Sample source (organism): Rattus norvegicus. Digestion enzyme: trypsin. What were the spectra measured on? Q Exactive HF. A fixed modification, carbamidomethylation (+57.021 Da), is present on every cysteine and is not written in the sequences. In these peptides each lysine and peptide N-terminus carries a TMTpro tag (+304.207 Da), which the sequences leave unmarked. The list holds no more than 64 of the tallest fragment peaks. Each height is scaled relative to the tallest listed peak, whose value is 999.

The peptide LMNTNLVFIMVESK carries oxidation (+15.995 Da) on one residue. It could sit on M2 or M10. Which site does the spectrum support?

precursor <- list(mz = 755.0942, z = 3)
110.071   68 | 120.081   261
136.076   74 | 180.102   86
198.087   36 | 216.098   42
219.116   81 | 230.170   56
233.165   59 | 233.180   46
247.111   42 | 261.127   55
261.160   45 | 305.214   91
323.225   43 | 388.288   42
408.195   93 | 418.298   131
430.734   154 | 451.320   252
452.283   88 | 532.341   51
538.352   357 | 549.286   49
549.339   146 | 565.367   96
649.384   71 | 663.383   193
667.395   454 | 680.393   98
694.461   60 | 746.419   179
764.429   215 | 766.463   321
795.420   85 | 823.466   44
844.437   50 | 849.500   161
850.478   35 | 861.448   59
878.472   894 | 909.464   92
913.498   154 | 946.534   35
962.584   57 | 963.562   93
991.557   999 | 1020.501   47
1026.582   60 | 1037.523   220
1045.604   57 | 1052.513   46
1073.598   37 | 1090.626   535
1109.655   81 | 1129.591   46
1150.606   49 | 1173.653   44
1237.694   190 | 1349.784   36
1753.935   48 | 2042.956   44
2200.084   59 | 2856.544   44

There is a fit between b5 at 878.472, b6 at 991.557 and b7 at 1090.626 and M10, and none between b5 at 878.472, b6 at 991.557 and b7 at 1090.626 and M2. The answer is M10, corresponding to LMNTNLVFIM[+15.9949]VESK.

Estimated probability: 99%
Assignments: imm F 120.081, int(NT-H2O) 198.087, int(NT) 216.098, int(M[+15.9949]V-CO) 219.116, int(FI-CO) 233.165, int(M[+15.9949]V) 247.111, int(IM[+15.9949]) 261.127, int(FI) 261.160, cleaved tag 305.214, int(FIM[+15.9949]) 408.195, b1 418.298, y1 451.320, y2 538.352, b2 549.339, y3-H2O 649.384, b3 663.383, y3 667.395, b4-H2O 746.419, b4 764.429, y4 766.463, y5-CH4SO 849.500, a5 850.478, b5-NH3 861.448, b5 878.472, y5 913.498, y6-CH4SO 962.584, a6 963.562, b6 991.557, y6 1026.582, b7-NH3 1073.598, b7 1090.626, y7-CH4SO 1109.655, y7 1173.653, b8 1237.694